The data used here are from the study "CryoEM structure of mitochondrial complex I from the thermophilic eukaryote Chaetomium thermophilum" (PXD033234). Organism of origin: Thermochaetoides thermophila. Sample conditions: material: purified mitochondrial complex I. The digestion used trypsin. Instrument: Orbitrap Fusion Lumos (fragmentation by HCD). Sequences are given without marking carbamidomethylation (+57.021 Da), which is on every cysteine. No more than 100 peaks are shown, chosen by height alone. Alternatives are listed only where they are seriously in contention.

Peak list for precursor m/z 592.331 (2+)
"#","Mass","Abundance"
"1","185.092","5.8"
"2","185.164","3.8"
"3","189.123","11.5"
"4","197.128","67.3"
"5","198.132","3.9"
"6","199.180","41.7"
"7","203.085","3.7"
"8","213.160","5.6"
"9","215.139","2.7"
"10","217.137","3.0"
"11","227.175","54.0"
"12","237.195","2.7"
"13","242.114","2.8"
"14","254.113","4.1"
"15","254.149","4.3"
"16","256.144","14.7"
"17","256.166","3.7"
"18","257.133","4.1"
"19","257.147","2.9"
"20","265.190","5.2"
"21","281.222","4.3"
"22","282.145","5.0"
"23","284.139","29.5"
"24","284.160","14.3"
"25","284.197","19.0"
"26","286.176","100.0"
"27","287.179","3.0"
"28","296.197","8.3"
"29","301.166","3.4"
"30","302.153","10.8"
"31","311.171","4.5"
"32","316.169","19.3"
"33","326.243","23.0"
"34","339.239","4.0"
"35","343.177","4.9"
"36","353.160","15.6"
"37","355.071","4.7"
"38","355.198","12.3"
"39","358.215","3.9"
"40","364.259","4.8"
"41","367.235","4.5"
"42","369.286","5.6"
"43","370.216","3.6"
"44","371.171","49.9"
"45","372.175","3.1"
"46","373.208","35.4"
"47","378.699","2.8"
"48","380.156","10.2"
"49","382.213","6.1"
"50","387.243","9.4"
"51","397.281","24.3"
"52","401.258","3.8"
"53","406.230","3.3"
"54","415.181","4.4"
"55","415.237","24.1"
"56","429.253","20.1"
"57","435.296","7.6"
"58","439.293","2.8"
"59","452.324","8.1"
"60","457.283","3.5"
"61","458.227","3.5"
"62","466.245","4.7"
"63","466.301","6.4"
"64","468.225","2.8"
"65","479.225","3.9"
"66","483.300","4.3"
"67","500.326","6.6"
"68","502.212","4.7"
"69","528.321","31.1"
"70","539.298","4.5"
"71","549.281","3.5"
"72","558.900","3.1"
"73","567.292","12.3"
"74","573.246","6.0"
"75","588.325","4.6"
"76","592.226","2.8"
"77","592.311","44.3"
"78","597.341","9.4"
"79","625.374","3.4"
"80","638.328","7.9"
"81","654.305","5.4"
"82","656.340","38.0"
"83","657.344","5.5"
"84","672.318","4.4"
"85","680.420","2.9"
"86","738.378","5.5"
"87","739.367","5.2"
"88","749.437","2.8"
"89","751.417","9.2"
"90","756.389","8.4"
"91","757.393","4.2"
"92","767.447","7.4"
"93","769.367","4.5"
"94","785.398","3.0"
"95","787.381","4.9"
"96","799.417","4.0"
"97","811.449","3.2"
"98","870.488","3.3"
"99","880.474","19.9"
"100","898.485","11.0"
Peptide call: ILVAMPWSPVA
Est. probability: 99%
Mods: none; Formula: C57H90N12O13S; Calculated mass: 1182.6471 Da; Share of listed intensity explained: 68%; Backbone bonds with an ion: 8 of 10; Protein match: NIPSNAP domain-containing protein (CTHT_0010700, G0S0N9); Observed mass: 1182.647 Da
Fragment annotation:
- 185.092: internal-SP
- 185.164: internal-LV-CO
- 189.123: y2
- 197.128: internal-PV
- 198.132: internal-PV+i
- 199.180: a2
- 203.085: internal-AM
- 213.160: internal-LV
- 227.175: b2
- 256.144: internal-PW-CO
- 257.147: internal-PW-CO+i
- 284.139: internal-PW
- 284.160: internal-SPV
- 284.197: internal-LVA
- 286.176: y3
- 287.179: y3+i
- 302.153: internal-VAM
- 326.243: b3
- 353.160: internal-PWS-H2O
- 355.198: y4-H2O
- 369.286: a4
- 371.171: internal-PWS
- 372.175: internal-PWS+i
- 373.208: y4
- 397.281: b4
- 415.181: internal-MPW
- 415.237: internal-LVAM
- 468.225: internal-PWSP
- 500.326: a5
- 502.212: internal-MPWS
- 528.321: b5
- 567.292: internal-PWSPV
- 625.374: b6
- 638.328: y6-H2O
- 656.340: y6
- 657.344: y6+i
- 769.367: y7-H2O
- 787.381: y7
- 811.449: b7
- 870.488: a8
- 880.474: b8-H2O
- 898.485: b8